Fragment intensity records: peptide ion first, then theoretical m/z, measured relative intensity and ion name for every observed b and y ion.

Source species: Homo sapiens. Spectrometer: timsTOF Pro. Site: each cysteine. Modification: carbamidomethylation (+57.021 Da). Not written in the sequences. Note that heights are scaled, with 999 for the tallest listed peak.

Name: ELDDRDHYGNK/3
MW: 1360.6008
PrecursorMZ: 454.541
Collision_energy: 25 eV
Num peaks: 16
309.653 420 y5(2+)
318.177 915 y3
441.191 532 b7(2+)
445.217 574 y7(2+)
473.188 574 b4
481.241 644 y4
502.731 658 y8(2+)
522.723 331 b8(2+)
551.233 999 b9(2+)
560.244 714 y9(2+)
608.255 327 b10(2+)
616.786 308 y10(2+)
618.299 233 y5
733.326 369 y6
744.316 275 b6
881.375 135 b7

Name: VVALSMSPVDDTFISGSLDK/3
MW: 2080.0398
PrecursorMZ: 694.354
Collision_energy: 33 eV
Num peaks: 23
262.140 366 y2
270.181 95 b3
360.200 666 y7(2+)
375.224 404 y3
383.265 323 b4
462.256 257 y4
470.297 314 b5
484.258 614 y9(2+)
519.277 942 y5
599.285 571 y11(2+)
601.338 319 b6
606.309 999 y6
688.370 400 b7
697.346 461 y13(2+)
719.393 814 y7
740.862 428 y14(2+)
849.898 614 y16(2+)
866.462 438 y8
967.509 266 y9
1082.536 380 y10
1114.545 43 b11
1197.563 224 y11
1296.632 247 y12

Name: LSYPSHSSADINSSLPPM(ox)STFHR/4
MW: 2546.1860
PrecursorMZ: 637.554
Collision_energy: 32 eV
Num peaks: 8
494.737 999 y8(2+)
551.279 800 y9(2+)
638.311 418 y11(2+)
647.326 383 y5
891.414 411 y7
988.467 460 y8
1045.458 347 b10
1158.543 376 b11

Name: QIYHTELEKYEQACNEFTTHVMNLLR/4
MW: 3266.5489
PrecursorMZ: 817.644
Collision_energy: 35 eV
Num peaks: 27
288.203 303 y2
405.213 220 b3
441.753 893 y7(2+)
492.276 197 y8(2+)
515.330 248 y4
542.272 252 b4
646.370 531 y5
653.327 248 b10(2+)
680.856 153 y11(2+)
717.849 409 b11(2+)
745.439 999 y6
772.362 256 b6
781.878 39 b12(2+)
817.893 543 y13(2+)
853.411 303 y14(2+)
882.498 240 y7
885.446 181 b7
917.440 338 y15(2+)
954.433 342 b15(2+)
981.962 268 y16(2+)
983.545 118 y8
1014.489 87 b8
1063.493 75 y17(2+)
1084.593 150 y9
1092.489 268 b17(2+)
1193.536 193 b19(2+)
1231.662 220 y10

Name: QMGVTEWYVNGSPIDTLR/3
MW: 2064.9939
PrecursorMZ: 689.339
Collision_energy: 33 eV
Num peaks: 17
357.711 977 y6(2+)
389.251 529 y3
401.227 73 y7(2+)
416.196 419 b4
504.278 992 y4
517.244 492 b5
617.362 713 y5
646.286 448 b6
714.414 999 y6
801.446 558 y7
832.366 485 b7
858.468 705 y8
972.511 889 y9
995.429 595 b8
1071.579 441 y10
1094.498 514 b9
1234.643 250 y11

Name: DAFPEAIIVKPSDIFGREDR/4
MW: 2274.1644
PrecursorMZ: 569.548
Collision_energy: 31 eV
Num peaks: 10
334.140 452 b3
431.193 627 b4
446.735 999 y7(2+)
596.291 335 y10(2+)
709.873 591 y12(2+)
779.379 233 y6
822.438 219 b15(2+)
822.957 554 y14(2+)
858.476 445 y15(2+)
1191.575 248 y10